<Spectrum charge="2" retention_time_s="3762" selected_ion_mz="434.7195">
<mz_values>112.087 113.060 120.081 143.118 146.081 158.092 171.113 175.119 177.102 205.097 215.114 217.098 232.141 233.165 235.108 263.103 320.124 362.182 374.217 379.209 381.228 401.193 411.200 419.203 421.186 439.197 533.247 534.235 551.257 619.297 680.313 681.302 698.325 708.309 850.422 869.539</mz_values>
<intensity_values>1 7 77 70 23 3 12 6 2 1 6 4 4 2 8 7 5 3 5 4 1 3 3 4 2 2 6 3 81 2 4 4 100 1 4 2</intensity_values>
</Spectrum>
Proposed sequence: GLFDGFGR
Match probability: 0.98
Modifications: none
Formula: C40H57N11O11
Theoretical neutral mass: 867.4239 Da
Error: +0.6 ppm
Matched intensity: 87%
Residues whose order the peaks leave open: G1-L2, D4-G5
Peak identities: 175.119 (y1 +R) | 232.141 (y2 +G) | 379.209 (y3 +F) | 551.257 (y5 +DG) | 698.325 (y6 +F) | 171.113 (b2 +GL) | 158.092 (y1-NH3) | 215.114 (y2-NH3) | 362.182 (y3-NH3) | 419.203 (y4-NH3) | 533.247 (y5-H2O) | 534.235 (y5-NH3) | 680.313 (y6-H2O) | 681.302 (y6-NH3) | 143.118 (a2) | 177.102 (int(GF-CO)) | 205.097 (int(GF)) | 235.108 (int(FD-CO)) | 263.103 (int(FD)) | 320.124 (int(FDG)) | 112.087 (immonium R-NH3) | 120.081 (immonium F)

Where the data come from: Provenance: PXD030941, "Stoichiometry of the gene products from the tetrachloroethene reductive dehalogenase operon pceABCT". Digestion: trypsin. The measurements were made on Orbitrap Exploris 480.